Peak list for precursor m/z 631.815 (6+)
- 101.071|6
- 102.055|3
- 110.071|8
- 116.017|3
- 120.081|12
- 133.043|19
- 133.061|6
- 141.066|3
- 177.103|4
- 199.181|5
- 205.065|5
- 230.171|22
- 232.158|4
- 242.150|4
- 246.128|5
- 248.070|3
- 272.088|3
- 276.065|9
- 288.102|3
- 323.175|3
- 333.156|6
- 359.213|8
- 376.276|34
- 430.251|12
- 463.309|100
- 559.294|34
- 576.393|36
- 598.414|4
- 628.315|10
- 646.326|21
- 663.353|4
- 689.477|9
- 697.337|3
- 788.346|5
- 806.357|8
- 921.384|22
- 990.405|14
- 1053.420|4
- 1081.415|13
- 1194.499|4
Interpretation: (tmt)-EAESC(cam)DC(cam)LQGFQLTHSLGGGTGSGM(ox)GTLLISK(tmt) - 70%; or (tmt)-EAESC(cam)DC(cam)LQGFQLTHSLGGGTGSGM(ox)GTLLLSK(tmt) - 15%
I/L variants: identical fragment masses.
Observed mass: 3784.846 Da
Identified fragments (best match): {"376.276": "y1+", "463.309": "y2+", "232.158": "y2++", "576.393": "y3+", "689.477": "y4+", "359.213": "b1+", "430.251": "b2+", "559.294": "b3+", "646.326": "b4+", "806.357": "b5+", "921.384": "b6+", "1081.415": "b7+", "1194.499": "b8+", "628.315": "b4-H2O+", "788.346": "b5-H2O+", "1053.420": "a7+", "205.065": "GM(ox) internal", "242.150": "LQ internal", "248.070": "SC(cam) internal", "276.065": "C(cam)D internal", "333.156": "QGF internal", "101.071": "imm Q", "102.055": "imm E", "110.071": "imm H", "120.081": "imm F", "133.043": "imm C(cam)", "230.171": "intact tag"}

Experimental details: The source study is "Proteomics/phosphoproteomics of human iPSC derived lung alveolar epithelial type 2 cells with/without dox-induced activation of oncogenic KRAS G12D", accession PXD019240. In terms of species, the sample is from Homo sapiens. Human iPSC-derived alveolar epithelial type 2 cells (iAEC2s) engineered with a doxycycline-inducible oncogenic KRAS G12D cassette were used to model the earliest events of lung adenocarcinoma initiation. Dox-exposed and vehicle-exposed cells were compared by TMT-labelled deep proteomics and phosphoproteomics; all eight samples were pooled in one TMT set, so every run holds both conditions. Recorded for this sample: strain: iPSC line with NKX2-1 GFP and SFTPC tdTomato reporters; material: iPSC-derived alveolar epithelial type 2 cells; genotype: doxycycline-inducible KRAS G12D in AAVS1; extract: whole proteome; tmt mix: doxycycline vs vehicle. Digestion: trypsin. MS used: Q Exactive HF-X. The peak lists were processed by MaxQuant, which moves fragments of known charge to their 1+ m/z.